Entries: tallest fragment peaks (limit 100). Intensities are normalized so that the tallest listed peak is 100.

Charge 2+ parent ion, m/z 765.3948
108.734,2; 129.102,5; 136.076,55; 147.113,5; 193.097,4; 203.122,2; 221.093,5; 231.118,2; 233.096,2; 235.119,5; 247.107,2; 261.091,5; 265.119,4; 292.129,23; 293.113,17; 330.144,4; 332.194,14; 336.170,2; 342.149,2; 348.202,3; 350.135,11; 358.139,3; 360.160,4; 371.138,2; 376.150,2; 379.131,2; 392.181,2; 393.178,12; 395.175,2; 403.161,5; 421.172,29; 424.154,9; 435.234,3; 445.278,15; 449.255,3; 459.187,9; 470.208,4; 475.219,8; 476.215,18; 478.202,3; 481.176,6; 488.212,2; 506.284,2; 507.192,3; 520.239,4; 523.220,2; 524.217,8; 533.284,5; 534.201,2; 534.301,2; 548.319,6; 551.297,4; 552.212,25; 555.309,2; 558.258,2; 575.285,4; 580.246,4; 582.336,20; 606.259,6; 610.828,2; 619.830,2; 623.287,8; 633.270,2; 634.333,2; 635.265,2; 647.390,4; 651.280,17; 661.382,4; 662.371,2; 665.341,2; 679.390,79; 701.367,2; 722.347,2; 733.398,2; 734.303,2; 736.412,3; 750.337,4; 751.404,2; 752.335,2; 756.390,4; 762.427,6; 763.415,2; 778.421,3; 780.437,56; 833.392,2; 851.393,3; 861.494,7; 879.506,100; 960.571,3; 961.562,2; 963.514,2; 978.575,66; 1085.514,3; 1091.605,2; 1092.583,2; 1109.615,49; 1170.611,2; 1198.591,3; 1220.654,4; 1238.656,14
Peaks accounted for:
129.102 → y1-H2O
136.076 → immonium Y
147.113 → y1
193.097 → internal GY-CO
203.122 → internal MV-CO
221.093 → internal GY
231.118 → internal MV
233.096 → internal EM-CO
235.119 → internal PH
261.091 → internal EM
265.119 → internal YE-CO
292.129 → b3
293.113 → internal YE
332.194 → y3
336.170 → internal TPH
342.149 → internal EMV-H2O
348.202 → internal PHI
350.135 → internal GYE
360.160 → internal EMV
393.178 → a4
403.161 → b4-H2O
421.172 → b4
424.154 → internal YEM
435.234 → internal VTPH
445.278 → y4
449.255 → internal TPHI
481.176 → internal GYEM
523.220 → internal YEMV
524.217 → a5
533.284 → internal PHIGQ
534.201 → b5-H2O
552.212 → b5
555.309 → y10++
582.336 → y5
610.828 → y11-H2O++
619.830 → y11++
623.287 → a6
633.270 → b6-H2O
651.280 → b6
679.390 → y6
701.367 → y12++
756.390 → parent-H2O++
762.427 → y7-H2O
763.415 → y7-NH3
780.437 → y7
833.392 → b8-H2O
851.393 → b8
861.494 → y8-H2O
879.506 → y8
960.571 → y9-H2O
978.575 → y9
1085.514 → b10
1091.605 → y10-H2O
1092.583 → y10-NH3
1109.615 → y10
1198.591 → b11
1220.654 → y11-H2O
1238.656 → y11
Candidate: AGYEMVVTPHIGQK - 0.99
Modified residues: none; Calculated monoisotopic mass: 1528.7708 Da; Share of listed intensity explained: 84%; Cleavages seen: 11 of 13; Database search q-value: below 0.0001; Source protein: Threonine--tRNA ligase (thrS, F0RHF8); Organism: Cellulophaga lytica; Observed mass: 1528.775 Da; Residues the ladder does not order: A1-G2, G12-Q13

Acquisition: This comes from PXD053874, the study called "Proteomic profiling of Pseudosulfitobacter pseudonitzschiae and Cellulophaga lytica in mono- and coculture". The study covers Cellulophaga lytica and Pseudosulfitobacter pseudonitzschiae. Sample details: material: cells from agar colonies; medium: RMAR agar (1.2% agar). Proteolytic enzyme: trypsin. Acquisition details: instrument Orbitrap Exploris 480, fragmentation HCD.